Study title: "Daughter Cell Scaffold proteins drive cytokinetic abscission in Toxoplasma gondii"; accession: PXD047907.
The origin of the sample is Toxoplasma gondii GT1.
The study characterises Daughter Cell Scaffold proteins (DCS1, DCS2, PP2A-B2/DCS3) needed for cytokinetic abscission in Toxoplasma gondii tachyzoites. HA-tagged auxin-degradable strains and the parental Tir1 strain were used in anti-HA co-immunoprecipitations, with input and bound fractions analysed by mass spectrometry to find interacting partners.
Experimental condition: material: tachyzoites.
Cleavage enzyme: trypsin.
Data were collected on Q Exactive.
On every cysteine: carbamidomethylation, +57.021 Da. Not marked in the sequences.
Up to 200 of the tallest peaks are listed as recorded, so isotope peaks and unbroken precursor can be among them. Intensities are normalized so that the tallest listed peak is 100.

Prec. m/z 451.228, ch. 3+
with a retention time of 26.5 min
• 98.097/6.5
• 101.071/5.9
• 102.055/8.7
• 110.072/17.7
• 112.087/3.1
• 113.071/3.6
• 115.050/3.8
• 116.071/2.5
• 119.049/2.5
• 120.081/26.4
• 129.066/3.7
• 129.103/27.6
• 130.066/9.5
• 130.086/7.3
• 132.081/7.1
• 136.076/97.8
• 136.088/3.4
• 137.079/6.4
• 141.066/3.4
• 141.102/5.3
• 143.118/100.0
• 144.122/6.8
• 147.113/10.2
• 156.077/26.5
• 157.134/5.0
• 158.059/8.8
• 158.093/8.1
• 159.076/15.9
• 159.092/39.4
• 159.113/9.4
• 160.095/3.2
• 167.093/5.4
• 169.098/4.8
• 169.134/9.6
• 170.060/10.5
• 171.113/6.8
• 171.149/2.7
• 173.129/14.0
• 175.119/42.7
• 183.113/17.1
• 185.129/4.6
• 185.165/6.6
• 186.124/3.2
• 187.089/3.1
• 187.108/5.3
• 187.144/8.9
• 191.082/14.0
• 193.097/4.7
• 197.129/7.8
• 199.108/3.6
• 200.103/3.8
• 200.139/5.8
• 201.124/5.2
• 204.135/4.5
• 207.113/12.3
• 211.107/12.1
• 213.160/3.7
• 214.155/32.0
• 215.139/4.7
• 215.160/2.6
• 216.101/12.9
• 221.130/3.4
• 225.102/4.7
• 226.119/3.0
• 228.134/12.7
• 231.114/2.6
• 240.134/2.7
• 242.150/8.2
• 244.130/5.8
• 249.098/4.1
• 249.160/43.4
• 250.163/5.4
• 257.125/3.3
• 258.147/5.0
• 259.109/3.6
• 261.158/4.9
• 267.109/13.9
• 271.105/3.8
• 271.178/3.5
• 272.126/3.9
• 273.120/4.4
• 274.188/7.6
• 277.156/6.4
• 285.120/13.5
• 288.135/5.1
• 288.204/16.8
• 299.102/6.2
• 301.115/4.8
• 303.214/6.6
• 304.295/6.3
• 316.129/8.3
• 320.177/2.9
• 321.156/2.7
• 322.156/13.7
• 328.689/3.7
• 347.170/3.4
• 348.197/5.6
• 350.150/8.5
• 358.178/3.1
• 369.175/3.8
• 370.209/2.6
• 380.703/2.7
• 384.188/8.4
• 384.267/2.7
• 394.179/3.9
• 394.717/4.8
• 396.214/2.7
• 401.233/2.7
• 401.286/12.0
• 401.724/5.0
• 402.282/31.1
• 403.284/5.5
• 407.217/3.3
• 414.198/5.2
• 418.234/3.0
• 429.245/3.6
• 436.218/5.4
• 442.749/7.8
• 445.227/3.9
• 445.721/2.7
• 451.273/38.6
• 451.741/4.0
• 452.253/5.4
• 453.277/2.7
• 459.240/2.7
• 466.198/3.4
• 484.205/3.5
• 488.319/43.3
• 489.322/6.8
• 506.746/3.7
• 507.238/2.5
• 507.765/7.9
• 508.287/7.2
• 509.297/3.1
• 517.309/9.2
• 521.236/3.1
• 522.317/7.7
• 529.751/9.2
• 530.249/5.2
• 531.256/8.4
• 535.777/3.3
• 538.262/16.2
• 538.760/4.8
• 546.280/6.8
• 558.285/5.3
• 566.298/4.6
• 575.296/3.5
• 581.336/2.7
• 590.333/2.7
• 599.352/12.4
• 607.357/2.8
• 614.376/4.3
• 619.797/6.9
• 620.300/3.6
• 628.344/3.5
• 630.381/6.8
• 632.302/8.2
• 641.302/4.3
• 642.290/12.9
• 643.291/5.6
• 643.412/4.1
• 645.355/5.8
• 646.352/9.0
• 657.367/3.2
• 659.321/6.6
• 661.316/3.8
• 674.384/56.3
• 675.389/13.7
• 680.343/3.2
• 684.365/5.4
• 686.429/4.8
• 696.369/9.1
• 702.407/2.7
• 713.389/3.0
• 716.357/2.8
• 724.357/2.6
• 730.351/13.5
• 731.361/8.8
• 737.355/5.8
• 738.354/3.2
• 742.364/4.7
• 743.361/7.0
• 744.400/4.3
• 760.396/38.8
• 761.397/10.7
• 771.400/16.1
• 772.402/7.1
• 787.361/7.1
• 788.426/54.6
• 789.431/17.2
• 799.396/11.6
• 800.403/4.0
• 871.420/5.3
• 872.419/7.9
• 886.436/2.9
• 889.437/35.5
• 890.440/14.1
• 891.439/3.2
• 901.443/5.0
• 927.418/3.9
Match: LYWENEDVRK, very strong
PTMs: none
Bond coverage: 9 of 9
Organism: Toxoplasma gondii
Assigned peaks: 136.076 immonium Y, 249.160 a2, 159.092 immonium W, 760.396 y6, 889.437 y7, 402.282 y3, 129.103 y1-18, 538.262 y8^2, 890.440 y7 M+1, 761.397 y6 M+1, 147.113 y1, 529.751 y8-17^2, 517.309 y4, 646.352 y5, 102.055 immonium E, 872.419 y7-17, 130.086 y1-17, 743.361 y6-17, 619.797 y9^2, 303.214 y2, 137.079 immonium Y M+1, 277.156 b2, 403.284 y3 M+1, 436.218 y7-18^2, 250.163 a2 M+1, 871.420 y7-18, 530.249 y8-17^2 M+1, 538.760 y8^2 M+1, 445.227 y7^2, 620.300 y9^2 M+1, 628.344 y5-18, 891.439 y7 M+2, 160.095 immonium W M+1, 112.087 immonium R-17, 380.703 y6^2